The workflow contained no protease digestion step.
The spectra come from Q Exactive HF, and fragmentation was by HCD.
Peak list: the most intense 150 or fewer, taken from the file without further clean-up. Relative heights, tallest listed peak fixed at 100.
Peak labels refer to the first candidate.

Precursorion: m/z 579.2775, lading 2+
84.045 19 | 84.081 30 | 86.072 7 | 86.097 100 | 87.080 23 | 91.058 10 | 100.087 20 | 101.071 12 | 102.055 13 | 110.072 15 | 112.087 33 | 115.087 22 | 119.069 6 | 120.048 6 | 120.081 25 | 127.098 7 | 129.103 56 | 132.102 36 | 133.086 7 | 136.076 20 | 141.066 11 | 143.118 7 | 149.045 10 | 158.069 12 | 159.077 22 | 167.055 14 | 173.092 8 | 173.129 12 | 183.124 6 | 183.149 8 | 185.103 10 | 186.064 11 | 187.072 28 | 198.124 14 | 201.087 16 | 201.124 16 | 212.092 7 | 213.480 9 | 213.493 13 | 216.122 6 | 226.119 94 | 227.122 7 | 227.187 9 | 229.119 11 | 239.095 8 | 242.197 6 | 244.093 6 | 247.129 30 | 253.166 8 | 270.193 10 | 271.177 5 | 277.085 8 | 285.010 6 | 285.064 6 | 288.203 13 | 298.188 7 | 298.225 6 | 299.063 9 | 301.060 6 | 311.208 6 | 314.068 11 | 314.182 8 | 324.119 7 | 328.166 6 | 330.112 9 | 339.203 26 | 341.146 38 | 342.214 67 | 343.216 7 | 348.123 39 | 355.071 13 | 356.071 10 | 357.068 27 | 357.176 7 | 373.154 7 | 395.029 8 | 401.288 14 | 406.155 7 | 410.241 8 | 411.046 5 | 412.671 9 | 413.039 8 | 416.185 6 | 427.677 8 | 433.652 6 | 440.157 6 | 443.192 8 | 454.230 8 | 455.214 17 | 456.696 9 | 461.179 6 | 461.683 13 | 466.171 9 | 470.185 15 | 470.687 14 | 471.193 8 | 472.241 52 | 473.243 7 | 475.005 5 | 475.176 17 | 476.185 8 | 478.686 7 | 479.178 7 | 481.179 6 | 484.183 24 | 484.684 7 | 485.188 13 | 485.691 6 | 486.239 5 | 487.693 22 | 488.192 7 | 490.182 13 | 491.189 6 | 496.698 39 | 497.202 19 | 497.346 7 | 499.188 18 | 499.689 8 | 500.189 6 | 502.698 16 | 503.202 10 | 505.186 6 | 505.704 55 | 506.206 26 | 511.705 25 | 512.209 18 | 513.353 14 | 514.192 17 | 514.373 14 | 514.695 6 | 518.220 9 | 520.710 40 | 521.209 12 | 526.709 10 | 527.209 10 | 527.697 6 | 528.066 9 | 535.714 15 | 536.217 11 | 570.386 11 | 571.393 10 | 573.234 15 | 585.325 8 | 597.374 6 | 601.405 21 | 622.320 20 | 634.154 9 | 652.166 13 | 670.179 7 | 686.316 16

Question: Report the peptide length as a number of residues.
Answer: Residue count: 10.

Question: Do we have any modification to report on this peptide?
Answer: Affirmative: oxidation on M3.

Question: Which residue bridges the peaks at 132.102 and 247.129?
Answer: The gap is 115.027, which matches aspartate (D), residue mass 115.027.

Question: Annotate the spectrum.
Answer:
ion	m/z
Imm-E-H2O	84.045
Imm-L/I	86.097
Imm-Q	101.071
Imm-E	102.055
y1	132.102
a2	173.092
b2	201.087
y2-H2O	229.119
y2	247.129
b3-H2O	330.112
int. PQL	339.203
int. PQD	341.146
b3	348.123
y3-H2O	357.176
int. M(+15.99)PQ	373.154
y4-H2O	454.230
y4-NH3	455.214
y4	472.241
y4+i	473.243
int. M(+15.99)PQL	486.239
b5	573.234
y5	585.325
b6-CH4SO	622.320
b6	686.316

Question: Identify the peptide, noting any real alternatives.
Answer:
#1 AEM(+15.99)PQLPQDL, 90%

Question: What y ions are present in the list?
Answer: y1, y2, y4 and y5.

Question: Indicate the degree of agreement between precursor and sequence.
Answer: Error in ppm: -2.6 (calculated m/z 579.2790).

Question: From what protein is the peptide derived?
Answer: DNA polymerase alpha catalytic subunit (POLA1, P09884), residues 459 to 468.